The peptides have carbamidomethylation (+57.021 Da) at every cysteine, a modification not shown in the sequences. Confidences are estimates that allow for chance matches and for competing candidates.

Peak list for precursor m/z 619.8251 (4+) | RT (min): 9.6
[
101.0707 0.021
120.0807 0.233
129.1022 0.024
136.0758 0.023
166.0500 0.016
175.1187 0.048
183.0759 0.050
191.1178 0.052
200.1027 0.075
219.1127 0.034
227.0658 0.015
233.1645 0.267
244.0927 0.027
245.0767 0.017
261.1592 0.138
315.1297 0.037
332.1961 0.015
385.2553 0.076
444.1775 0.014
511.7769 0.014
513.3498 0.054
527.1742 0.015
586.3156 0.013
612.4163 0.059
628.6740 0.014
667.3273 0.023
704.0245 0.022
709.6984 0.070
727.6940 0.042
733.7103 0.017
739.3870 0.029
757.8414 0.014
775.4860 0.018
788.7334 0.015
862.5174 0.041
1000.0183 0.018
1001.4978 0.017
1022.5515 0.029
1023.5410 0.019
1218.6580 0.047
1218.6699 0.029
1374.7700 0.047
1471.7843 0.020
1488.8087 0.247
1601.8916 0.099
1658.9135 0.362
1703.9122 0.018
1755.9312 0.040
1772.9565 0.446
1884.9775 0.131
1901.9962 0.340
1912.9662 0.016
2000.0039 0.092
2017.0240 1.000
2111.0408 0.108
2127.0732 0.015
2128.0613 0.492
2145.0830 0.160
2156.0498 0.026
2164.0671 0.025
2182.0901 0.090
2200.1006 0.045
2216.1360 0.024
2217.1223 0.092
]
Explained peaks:
101.0707  imm(Q)
120.0807  imm(F)
136.0758  imm(Y)
175.1187  y1
191.1178  int FA-CO
200.1027  int AQ
219.1127  int FA
227.0658  int DE-H2O
233.1645  a2
244.0927  int QD
245.0767  int DE
261.1592  b2
315.1297  int AQD
332.1961  b3
385.2553  y3
511.7769  y8 2+
513.3498  y4
612.4163  y5
775.4860  y6
862.5174  y7
1000.0183  y17-H2O 2+
1022.5515  y8
1218.6699  y10
1374.7700  y11
1471.7843  y12-NH3
1488.8087  y12
1601.8916  y13
1658.9135  y14
1755.9312  y15-NH3
1772.9565  y15
1884.9775  y16-NH3
1901.9962  y16
2000.0039  y17-NH3
2017.0240  y17
2127.0732  y18-H2O
2128.0613  y18-NH3
2145.0830  y18
2216.1360  y19
Suggested sequence: IFAQDENGINRPVCSYVKPLR (very strong)
PTMs: only the fixed ones
Elemental formula: C109H174N32O32S
Error: +0.8 ppm
Matched intensity: 85%
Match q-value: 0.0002
Precursor neutral mass: 2475.271 Da

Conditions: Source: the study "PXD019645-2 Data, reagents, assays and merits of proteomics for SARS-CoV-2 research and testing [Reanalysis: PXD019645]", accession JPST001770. Peptides were generated by digestion with trypsin. Instrument used: Orbitrap Fusion Lumos.